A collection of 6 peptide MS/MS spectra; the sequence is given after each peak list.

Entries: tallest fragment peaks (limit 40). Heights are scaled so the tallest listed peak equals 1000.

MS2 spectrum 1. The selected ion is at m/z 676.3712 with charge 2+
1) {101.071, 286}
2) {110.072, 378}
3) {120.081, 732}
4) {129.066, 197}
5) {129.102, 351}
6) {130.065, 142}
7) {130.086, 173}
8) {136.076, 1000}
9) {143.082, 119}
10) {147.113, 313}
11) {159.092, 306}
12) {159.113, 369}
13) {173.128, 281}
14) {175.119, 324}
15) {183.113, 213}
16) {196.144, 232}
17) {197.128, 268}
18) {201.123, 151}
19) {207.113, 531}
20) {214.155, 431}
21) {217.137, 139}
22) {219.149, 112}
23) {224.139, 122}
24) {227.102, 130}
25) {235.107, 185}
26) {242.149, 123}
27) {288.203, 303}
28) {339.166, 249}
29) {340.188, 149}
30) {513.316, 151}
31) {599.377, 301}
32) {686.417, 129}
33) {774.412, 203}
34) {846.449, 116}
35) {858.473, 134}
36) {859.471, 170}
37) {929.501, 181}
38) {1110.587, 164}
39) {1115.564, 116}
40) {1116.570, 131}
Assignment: QIYANYPELLK, 0.90
Mods: none
Mass error: +7.0 ppm
Bond coverage: 3 of 10
Source protein: DNA-directed RNA polymerase I subunit RPA1 (RpI1, P91875)
Order taken from the database: Q1-I2, Y3-Y6, P7-L10
Ions assigned: 136.076 (immonium Y); 214.155 (a2); 129.102 (y1-H2O); 147.113 (y1); 599.377 (y5); 101.071 (a1); 929.501 (y8-H2O); 130.086 (y1-NH3); 859.471 (y7-NH3); 1110.587 (y9); 340.188 (internal PEL); 858.473 (y7-H2O); 242.149 (b2); 224.139 (b2-H2O)

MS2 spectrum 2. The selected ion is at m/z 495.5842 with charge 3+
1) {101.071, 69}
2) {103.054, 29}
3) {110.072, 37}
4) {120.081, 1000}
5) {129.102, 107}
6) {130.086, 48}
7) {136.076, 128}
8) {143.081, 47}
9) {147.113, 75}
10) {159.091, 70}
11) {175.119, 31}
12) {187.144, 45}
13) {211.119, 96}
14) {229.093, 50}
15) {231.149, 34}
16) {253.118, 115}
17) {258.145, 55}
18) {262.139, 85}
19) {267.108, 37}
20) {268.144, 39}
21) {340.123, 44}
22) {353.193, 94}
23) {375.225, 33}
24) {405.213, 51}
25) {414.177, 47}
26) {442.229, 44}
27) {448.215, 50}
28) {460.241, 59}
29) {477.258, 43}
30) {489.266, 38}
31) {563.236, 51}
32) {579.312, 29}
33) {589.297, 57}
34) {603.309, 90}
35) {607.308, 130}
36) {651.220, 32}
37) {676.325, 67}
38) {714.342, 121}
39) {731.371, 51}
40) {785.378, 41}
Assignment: KETTFFQNNLDK, 0.99
Mods: none
Mass error: +0.0 ppm
Bond coverage: 9 of 11
Order taken from the database: K1-E2
Ions assigned: 120.081 (immonium F); 607.308 (b5); 714.342 (y6-NH3); 129.102 (y1-H2O); 603.309 (y5); 262.139 (y2); 147.113 (y1); 101.071 (immonium Q); 460.241 (b4); 589.297 (b5-H2O); 258.145 (b2); 731.371 (y6); 229.093 (internal NN); 130.086 (y1-NH3); 442.229 (b4-H2O); 489.266 (y4); 375.225 (y3); 579.312 (a5)

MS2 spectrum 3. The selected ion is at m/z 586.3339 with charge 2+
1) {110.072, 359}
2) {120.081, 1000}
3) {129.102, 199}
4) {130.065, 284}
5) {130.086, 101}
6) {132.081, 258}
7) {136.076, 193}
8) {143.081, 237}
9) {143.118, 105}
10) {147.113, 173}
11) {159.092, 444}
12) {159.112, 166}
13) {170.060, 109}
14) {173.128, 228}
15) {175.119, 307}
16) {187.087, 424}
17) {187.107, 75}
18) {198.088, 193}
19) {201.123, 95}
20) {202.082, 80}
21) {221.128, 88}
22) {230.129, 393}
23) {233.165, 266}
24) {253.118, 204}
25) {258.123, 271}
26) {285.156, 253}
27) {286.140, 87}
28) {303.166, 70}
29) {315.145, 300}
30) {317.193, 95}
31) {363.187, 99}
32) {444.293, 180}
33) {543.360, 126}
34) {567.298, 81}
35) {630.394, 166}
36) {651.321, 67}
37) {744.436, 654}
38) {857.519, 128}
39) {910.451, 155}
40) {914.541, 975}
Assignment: AWGINSVGIVR, 0.99
Mods: none
Mass error: +2.0 ppm
Bond coverage: 7 of 10
Order taken from the database: A1-W2, G8-V10
Ions assigned: 914.541 (y9); 744.436 (y7); 159.092 (immonium W); 230.129 (a2); 175.119 (y1); 315.145 (b3); 258.123 (b2); 285.156 (internal GIN); 444.293 (y4); 159.112 (internal SV-CO); 630.394 (y6); 857.519 (y8); 543.360 (y5); 202.082 (internal NS); 187.107 (internal SV)

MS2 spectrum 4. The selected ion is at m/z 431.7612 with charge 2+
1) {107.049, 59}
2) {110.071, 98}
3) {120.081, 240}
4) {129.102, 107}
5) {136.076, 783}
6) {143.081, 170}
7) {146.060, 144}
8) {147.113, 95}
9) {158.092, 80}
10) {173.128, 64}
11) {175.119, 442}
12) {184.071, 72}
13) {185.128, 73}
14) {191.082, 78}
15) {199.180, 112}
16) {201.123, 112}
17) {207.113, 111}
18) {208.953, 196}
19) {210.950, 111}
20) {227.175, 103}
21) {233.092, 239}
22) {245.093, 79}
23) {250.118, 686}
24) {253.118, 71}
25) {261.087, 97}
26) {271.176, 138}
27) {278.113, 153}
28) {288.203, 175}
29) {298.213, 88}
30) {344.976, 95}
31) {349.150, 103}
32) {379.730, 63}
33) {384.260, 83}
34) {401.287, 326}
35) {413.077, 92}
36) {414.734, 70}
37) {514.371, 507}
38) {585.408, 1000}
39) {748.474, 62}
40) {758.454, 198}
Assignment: NYAILLR, 0.99
Mods: none
Mass error: +0.7 ppm
Bond coverage: 6 of 6
Order taken from the database: none
Ions assigned: 585.408 (y5); 136.076 (immonium Y); 250.118 (a2); 514.371 (y4); 175.119 (y1); 401.287 (y3); 288.203 (y2); 278.113 (b2); 271.176 (y2-NH3); 199.180 (internal IL-CO); 227.175 (internal IL); 349.150 (b3); 261.087 (b2-NH3); 298.213 (internal AIL); 384.260 (y3-NH3); 158.092 (y1-NH3); 185.128 (internal AI); 748.474 (y6)

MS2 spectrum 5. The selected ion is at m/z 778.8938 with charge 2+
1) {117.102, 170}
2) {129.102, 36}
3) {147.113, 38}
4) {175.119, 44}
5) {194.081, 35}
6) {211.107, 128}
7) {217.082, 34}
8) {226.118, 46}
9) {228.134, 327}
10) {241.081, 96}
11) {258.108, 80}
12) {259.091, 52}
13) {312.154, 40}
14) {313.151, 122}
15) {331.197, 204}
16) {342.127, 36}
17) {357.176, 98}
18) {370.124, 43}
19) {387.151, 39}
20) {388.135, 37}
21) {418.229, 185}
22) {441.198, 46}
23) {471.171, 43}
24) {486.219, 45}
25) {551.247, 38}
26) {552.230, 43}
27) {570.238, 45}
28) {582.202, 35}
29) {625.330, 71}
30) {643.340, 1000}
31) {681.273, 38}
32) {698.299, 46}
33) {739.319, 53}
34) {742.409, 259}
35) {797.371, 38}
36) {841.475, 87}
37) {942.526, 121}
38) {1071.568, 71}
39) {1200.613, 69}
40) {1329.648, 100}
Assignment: VQEEETVVPQSPSK, 0.99
Mods: none
Mass error: +0.1 ppm
Bond coverage: 10 of 13
Source protein: DNA-binding protein modulo (mod, P13469)
Order taken from the database: V1-Q2, P9-Q10, P12-S13
Ions assigned: 643.340 (y6); 228.134 (b2); 742.409 (y7); 331.197 (y3); 418.229 (y4); 211.107 (b2-NH3); 313.151 (internal PQS); 942.526 (y9); 1329.648 (y12); 357.176 (b3); 241.081 (internal EE-H2O); 841.475 (y8); 258.108 (internal QE); 1071.568 (y10); 625.330 (y6-H2O); 1200.613 (y11); 259.091 (internal EE); 698.299 (b6-H2O); 226.118 (internal PQ); 486.219 (b4); 370.124 (internal EEE-H2O); 387.151 (internal QEE); 797.371 (b7-H2O); 147.113 (y1); 388.135 (internal EEE); 129.102 (y1-H2O)

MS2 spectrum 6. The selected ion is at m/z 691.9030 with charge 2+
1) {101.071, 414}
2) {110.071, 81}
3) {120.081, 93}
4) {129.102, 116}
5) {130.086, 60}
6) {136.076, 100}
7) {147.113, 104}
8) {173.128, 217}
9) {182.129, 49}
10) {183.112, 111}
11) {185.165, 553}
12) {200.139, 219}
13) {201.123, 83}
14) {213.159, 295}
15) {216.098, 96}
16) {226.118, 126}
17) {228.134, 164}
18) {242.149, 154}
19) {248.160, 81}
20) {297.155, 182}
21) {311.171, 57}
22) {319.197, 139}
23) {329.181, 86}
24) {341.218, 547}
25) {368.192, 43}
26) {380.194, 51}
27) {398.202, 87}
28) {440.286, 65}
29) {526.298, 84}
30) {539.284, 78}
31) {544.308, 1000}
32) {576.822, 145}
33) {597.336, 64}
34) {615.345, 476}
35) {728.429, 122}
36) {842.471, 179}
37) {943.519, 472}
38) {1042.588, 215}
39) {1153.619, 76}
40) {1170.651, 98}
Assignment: VIQVTNIAPQATK, 0.99
Mods: none
Mass error: -1.1 ppm
Bond coverage: 10 of 12
Source protein: Splicing factor SRp54 (Srp54, O61646)
Order taken from the database: V1-I2, P9-Q10
Ions assigned: 544.308 (y5); 185.165 (a2); 341.218 (b3); 615.345 (y6); 943.519 (y9); 101.071 (immonium Q); 213.159 (b2); 200.139 (internal QV-CO); 173.128 (internal VT-CO); 1042.588 (y10); 297.155 (internal APQ); 842.471 (y8); 228.134 (internal QV); 242.149 (internal IQ); 576.822 (y11-H2O^2); 319.197 (y3); 226.118 (internal PQ); 728.429 (y7); 129.102 (y1-H2O); 183.112 (internal VT-H2O); 147.113 (y1); 1170.651 (y11); 216.098 (internal TN); 398.202 (internal PQAT); 329.181 (internal QVT); 526.298 (y5-H2O); 201.123 (internal VT); 248.160 (y2); 1153.619 (y11-NH3); 440.286 (b4); 597.336 (y6-H2O); 130.086 (y1-NH3); 311.171 (internal QVT-H2O); 368.192 (internal APQA)

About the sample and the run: Material from Drosophila melanogaster was analysed. The proteins underwent trypsin digestion. How were the spectra acquired? On Q Exactive, using HCD.